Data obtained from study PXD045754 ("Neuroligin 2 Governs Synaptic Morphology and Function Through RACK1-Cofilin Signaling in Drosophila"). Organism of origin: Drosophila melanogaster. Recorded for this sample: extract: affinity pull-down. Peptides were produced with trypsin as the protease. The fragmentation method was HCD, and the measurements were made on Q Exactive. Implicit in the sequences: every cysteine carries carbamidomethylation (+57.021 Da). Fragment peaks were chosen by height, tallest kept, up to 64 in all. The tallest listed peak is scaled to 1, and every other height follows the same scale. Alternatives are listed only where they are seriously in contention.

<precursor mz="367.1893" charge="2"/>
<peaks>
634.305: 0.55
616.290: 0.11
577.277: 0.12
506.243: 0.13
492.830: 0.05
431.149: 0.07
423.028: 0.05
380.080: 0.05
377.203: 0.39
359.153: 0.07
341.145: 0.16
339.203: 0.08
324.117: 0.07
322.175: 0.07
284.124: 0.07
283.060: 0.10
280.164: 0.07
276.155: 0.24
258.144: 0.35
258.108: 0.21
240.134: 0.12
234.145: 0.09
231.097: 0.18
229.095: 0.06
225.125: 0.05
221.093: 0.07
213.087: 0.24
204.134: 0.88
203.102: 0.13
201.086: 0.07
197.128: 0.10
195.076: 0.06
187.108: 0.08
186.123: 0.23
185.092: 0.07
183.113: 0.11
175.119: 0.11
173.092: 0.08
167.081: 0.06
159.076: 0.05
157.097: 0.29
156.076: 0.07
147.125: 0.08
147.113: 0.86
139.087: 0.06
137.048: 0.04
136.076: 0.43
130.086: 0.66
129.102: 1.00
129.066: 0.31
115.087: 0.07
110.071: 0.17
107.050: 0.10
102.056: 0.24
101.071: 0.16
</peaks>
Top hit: VGAETEK
P(correct): 99%
PTMs: none
Calculated monoisotopic mass: 732.3654 Da
Precursor mass error: -1.8 ppm
Explained intensity: 62%
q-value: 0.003
Neutral mass: 732.364 Da
Identified fragments: 147.113 is y1 +K, 276.155 is y2 +E, 377.203 is y3 +T, 506.243 is y4 +E, 577.277 is y5 +A, 634.305 is y6 +G, 157.097 is b2 +VG, 130.086 is y1-NH3, 258.144 is y2-H2O, 616.290 is y6-H2O, 139.087 is b2-H2O, 129.102 is a2, 101.071 is internal GA-CO, 129.066 is internal GA, 173.092 is internal AE-CO, 201.086 is internal AE, 203.102 is internal ET-CO, 213.087 is internal ET-H2O, 231.097 is internal ET, 258.108 is internal GAE, 359.153 is internal GAET, 102.056 is E immonium